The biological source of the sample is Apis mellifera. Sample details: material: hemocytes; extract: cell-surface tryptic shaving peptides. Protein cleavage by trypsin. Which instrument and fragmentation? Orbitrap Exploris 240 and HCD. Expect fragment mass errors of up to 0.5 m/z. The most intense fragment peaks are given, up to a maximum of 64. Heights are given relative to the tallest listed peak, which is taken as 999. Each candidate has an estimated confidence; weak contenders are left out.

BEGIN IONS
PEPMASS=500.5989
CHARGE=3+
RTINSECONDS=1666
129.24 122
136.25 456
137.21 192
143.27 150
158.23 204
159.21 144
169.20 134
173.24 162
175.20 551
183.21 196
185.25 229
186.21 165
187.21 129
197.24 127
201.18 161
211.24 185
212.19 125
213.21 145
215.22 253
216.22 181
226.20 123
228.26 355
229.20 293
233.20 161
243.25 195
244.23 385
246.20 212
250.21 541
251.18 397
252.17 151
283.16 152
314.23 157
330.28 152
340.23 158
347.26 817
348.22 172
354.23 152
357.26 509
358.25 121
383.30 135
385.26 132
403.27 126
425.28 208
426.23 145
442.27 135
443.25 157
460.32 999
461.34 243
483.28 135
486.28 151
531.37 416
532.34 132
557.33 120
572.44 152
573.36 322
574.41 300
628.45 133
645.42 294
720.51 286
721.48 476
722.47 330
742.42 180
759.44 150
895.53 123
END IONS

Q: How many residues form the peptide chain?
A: 14 residues in total.

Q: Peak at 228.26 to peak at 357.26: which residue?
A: Peak-to-peak difference 129.00; matches glutamate (E), residue mass 129.04.

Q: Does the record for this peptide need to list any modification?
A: No, none to report.

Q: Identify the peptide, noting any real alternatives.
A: INELEAANNALTAR - 0.99

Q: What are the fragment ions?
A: 175.20 (y1); 246.20 (y2); 347.26 (y3); 460.32 (y4); 531.37 (y5); 645.42 (y6); 759.44 (y7); 572.44 (y11^2); 228.26 (b2); 357.26 (b3); 340.23 (b3-17); 358.25 (b3+i); 461.34 (y4+i); 532.34 (y5+i)